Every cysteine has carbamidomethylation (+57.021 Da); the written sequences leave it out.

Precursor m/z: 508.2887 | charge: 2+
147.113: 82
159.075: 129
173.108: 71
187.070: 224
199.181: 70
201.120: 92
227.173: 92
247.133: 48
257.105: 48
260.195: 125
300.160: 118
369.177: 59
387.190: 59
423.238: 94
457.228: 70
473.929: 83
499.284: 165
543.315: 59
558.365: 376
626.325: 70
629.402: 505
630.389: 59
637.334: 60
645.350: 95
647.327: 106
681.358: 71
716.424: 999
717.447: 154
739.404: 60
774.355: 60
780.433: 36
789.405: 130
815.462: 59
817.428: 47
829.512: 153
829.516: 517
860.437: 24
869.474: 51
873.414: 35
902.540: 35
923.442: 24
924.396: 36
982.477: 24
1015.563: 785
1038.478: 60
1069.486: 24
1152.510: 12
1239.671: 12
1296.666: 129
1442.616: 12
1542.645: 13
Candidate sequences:
1. GELSAGQLLK - firm, 99%
Modifications: none
Molecular formula: C44H78N12O15
Theoretical neutral mass: 1014.5710 Da
Precursor mass error: -8.0 ppm
Cleavages seen: 6 of 9
Precursor neutral mass: 1014.563 Da
Order taken from the database: G1-E2, G6-L8
Explained peaks:
y1: 147.113
a2: 159.075
b2: 187.070
int(LL-28): 199.181
int(LS): 201.120
int(LL): 227.173
y2: 260.195
b3: 300.160
b4-18: 369.177
b4: 387.190
precursor-18^2: 499.284
y5: 558.365
y6: 629.402
y7: 716.424
y8: 829.516
b9: 869.474

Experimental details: Protease for the digest: trypsin.